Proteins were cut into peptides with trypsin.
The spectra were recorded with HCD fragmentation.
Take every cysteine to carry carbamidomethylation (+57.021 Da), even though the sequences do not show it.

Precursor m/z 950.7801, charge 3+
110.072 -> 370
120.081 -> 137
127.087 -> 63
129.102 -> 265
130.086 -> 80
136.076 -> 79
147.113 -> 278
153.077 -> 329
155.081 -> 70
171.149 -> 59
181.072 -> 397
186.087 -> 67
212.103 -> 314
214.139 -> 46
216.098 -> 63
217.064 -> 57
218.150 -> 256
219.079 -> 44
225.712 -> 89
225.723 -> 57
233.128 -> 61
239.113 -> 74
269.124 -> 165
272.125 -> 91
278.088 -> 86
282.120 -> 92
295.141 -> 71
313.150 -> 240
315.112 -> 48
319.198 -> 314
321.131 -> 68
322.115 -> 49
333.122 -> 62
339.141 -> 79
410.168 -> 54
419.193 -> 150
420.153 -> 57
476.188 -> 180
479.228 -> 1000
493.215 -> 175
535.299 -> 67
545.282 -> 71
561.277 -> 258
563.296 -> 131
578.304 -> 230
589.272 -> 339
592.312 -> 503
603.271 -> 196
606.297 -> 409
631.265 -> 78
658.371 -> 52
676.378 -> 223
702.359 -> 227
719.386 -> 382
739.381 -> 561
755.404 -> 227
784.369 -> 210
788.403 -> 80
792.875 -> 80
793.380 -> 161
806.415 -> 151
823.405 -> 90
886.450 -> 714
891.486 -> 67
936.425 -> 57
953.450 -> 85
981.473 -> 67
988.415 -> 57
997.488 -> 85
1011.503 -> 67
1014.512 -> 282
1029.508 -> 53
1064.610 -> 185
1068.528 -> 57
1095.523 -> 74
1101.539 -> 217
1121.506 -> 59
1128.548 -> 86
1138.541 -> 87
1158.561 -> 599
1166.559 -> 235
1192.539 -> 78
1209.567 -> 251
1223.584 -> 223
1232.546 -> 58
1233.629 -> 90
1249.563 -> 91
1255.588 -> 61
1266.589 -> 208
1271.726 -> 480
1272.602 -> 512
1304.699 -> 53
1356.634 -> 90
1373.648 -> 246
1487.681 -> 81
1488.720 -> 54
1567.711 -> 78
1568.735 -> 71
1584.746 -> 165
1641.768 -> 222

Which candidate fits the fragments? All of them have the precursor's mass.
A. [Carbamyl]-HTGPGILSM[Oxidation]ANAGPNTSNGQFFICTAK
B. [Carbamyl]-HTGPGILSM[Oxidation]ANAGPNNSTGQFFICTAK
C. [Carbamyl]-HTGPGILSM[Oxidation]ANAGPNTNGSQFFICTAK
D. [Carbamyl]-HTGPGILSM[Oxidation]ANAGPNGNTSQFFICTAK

Answer: C
How many b and y ions match? 25 for A, 24 for B, 27 for C and 25 for D.

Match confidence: good
Peak identities:
479.228  y4
886.450  y7
1158.561  y10
739.381  y6
1272.602  y11
592.312  y5
606.297  b6
181.072  b1
719.386  b7
110.072  immonium H
153.077  a1
319.198  y3
212.103  internal-PN
1014.512  y8
147.113  y1
129.102  y1-18
218.150  y2
1209.567  b12
1373.648  y12
313.150  internal-PNT
578.304  a6
1641.768  y15
1101.539  y9
784.369  y14-17^2
1266.589  b13
493.215  b5
269.124  internal-GPN
1584.746  y14
806.415  b8
419.193  internal-LSM[Oxidation]A
120.081  immonium F
282.120  b2
1249.563  b13-17
1356.634  y12-17
1138.541  b11
997.488  y8-17
953.450  b9
1487.681  y13
788.403  b8-18
130.086  y1-17
792.875  y14^2
339.141  b3
1567.711  y14-17
1192.539  b12-17
295.141  internal-FF
155.081  internal-GP
321.131  b3-18
186.087  internal-AN
216.098  internal-NT
127.087  internal-GP-28
333.122  internal-M[Oxidation]AN
1255.588  y11-17
1121.506  b11-17
420.153  internal-SM[Oxidation]AN
219.079  internal-M[Oxidation]A